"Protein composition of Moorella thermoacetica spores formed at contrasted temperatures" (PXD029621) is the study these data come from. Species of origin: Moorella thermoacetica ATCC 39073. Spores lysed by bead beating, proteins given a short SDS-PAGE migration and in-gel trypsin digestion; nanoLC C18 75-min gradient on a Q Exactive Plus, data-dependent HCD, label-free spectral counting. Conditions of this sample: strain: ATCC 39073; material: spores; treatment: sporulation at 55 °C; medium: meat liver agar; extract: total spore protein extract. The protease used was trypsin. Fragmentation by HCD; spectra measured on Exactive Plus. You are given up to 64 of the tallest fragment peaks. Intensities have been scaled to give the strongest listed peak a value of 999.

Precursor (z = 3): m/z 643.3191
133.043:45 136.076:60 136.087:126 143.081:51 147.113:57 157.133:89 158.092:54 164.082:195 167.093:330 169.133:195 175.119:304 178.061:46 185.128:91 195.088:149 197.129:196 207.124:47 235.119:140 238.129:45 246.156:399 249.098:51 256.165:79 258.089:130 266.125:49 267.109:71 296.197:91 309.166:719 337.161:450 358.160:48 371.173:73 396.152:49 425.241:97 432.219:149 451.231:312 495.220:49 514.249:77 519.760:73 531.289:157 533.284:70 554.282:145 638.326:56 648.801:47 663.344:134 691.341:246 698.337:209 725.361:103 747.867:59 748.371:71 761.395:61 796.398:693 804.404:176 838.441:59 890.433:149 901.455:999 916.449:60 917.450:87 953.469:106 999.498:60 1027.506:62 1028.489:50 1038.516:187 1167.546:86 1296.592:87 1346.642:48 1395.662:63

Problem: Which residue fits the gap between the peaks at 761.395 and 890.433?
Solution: Gap: 129.038 | Match: glutamate (E) | Residue mass: 129.043

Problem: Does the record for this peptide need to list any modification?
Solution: Yes, the peptide is modified: carbamidomethylation on C12.

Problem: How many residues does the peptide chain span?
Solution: It contains 18 residues.

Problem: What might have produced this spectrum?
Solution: AAGHPVVEEHPC[+57.0215]LVGEAR
Confidence: 0.99

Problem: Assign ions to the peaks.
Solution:
- 133.043: C(cam) immonium
- 143.081: b2
- 158.092: y1-NH3
- 167.093: int. GH-CO
- 169.133: int. PV-CO
- 175.119: y1
- 195.088: int. GH
- 197.129: int. PV
- 207.124: int. HP-CO
- 235.119: int. HP
- 246.156: y2
- 249.098: int. EH-H2O
- 258.089: int. PC[+57.0215]
- 266.125: int. AGH
- 267.109: int. EH
- 296.197: int. PVV
- 309.166: a4
- 337.161: b4
- 358.160: int. VEE
- 371.173: int. PC[+57.0215]L
- 396.152: int. EEH
- 425.241: int. PVVE
- 432.219: y4
- 451.231: y8 2+
- 495.220: int. VEEH
- 514.249: b10 2+
- 519.760: y9 2+
- 531.289: y5
- 533.284: b6
- 554.282: int. PVVEE
- 648.801: y11 2+
- 691.341: int. PVVEEH
- 698.337: y12 2+
- 747.867: y13 2+
- 748.371: y13 2+ isotope
- 761.395: b8
- 796.398: y14 2+
- 804.404: y7
- 890.433: b9
- 901.455: y8
- 999.498: a10
- 1027.506: b10
- 1038.516: y9
- 1167.546: y10
- 1296.592: y11
- 1395.662: y12

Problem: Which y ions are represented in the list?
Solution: y1, y2, y4, y5, y7, y8, y9, y10, y11, y12, y13 and y14.

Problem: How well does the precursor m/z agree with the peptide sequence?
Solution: The theoretical value, m/z 643.3196, yields a relative error of -0.8 ppm.

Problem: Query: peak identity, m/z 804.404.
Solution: m/z 804.404 is y7: the last 7 residues (CLVGEAR), charge 1+.